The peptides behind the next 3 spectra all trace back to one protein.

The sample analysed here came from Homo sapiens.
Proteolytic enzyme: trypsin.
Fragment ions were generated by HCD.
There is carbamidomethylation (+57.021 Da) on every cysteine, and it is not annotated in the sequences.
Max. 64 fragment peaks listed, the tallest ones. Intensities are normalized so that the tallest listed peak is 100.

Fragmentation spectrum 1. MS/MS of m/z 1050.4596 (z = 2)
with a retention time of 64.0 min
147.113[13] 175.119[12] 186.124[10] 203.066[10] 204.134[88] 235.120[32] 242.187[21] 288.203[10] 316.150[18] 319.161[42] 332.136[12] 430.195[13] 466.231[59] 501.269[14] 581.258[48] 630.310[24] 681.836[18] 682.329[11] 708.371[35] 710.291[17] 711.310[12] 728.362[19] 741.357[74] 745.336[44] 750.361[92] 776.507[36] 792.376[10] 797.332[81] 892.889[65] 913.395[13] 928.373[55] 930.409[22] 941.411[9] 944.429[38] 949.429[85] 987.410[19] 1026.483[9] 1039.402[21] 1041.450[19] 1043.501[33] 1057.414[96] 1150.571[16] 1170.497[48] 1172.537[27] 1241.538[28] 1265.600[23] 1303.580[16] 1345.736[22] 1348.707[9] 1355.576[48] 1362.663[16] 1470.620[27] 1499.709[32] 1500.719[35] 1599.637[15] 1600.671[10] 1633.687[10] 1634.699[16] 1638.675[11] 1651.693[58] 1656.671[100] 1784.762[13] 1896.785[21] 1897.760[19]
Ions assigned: y1 (147.113); y2 (204.134); y3 (319.161); y4 (466.231); y5 (581.258); y7 (797.332); y8 (928.373); y9 (1057.414); y10 (1170.497); y11 (1241.538); y12 (1355.576); y13 (1470.620); y14 (1599.637); y15 (1656.671); y16 (1784.762); y16^2+ (892.889); y17^2+ (949.429); b2 (203.066); b3 (316.150); b5 (501.269); b6 (630.310); b7 (745.336); b9 (930.409); b10 (1043.501); b11 (1172.537); b12 (1303.580); b15 (1634.699); b17 (1896.785); y2-H2O (186.124); y9-H2O (1039.402); y15-H2O (1638.675); b9-NH3 (913.395); b10-NH3 (1026.483); precursor-H2O^2+ (1041.450); IK internal (242.187); KGED internal (430.195)
What it could be: {"SDIKGEDNAIEMSEDFDGK": 0.99}

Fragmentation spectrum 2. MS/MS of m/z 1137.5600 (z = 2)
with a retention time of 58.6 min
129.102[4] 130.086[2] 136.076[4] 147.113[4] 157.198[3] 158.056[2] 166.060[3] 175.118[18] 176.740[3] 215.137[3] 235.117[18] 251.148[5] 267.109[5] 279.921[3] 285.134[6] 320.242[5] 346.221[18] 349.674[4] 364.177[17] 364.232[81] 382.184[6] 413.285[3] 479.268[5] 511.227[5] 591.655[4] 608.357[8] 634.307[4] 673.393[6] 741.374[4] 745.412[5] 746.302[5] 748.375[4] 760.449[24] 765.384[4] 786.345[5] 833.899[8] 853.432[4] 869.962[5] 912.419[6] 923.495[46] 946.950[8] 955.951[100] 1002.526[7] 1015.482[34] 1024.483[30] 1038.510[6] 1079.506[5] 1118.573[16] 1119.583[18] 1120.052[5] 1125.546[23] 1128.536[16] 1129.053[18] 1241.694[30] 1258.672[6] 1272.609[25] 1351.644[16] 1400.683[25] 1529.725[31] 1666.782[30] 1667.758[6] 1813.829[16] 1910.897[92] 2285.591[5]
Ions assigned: y1 (175.118); y6 (673.393); y8 (923.495); y9 (1038.510); y10 (1125.546); y11 (1272.609); y12 (1400.683); y13 (1529.725); y14 (1666.782); y14^2+ (833.899); y15 (1813.829); y16 (1910.897); y16^2+ (955.951); y17^2+ (1024.483); b3 (364.232); b5 (608.357); b6 (745.412); b8 (1002.526); b11 (1351.644); y16-H2O^2+ (946.950); y17-H2O^2+ (1015.482); b3-H2O (346.221); precursor-NH3^2+ (1129.053); HP internal (235.117); LH internal (251.148); HE internal (267.109); FH internal (285.134); HPF internal (382.184); PFHE internal (511.227); immonium Y (136.076)
What it could be: {"LLHPFHEQFSDYSGSQILR": 0.99}

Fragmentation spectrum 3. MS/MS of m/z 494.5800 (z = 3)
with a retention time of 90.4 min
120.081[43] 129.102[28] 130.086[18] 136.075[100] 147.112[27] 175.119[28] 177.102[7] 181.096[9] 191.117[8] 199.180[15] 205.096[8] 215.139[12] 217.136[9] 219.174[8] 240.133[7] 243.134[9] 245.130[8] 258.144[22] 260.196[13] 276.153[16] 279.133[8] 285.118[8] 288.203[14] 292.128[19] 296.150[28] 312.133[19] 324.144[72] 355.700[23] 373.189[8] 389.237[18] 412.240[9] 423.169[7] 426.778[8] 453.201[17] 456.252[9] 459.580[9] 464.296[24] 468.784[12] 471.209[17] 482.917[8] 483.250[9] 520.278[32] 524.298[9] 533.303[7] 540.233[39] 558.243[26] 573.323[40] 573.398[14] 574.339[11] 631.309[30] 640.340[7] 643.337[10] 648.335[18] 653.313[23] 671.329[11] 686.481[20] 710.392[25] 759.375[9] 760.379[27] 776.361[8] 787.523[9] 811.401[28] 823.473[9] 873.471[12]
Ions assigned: y1 (147.112); y2 (276.153); y3 (389.237); y4 (520.278); y5 (648.335); y6 (811.401); b2 (324.144); b3 (471.209); b4 (558.243); b5 (671.329); y1-H2O (129.102); y1-NH3 (130.086); y2-H2O (258.144); y5-NH3 (631.309); b3-H2O (453.201); b4-H2O (540.233); b5-H2O (653.313); a2 (296.150); a5 (643.337); LE-CO internal (215.139); ML-CO internal (217.136); LE internal (243.134); ML internal (245.130); YQ internal (292.128); QML internal (373.189); YQM internal (423.169); immonium F (120.081); immonium Y (136.075)
What it could be: {"HWFSIYQMLEK": 0.99}

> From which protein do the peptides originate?
Midasin (MDN1, Q9NU22).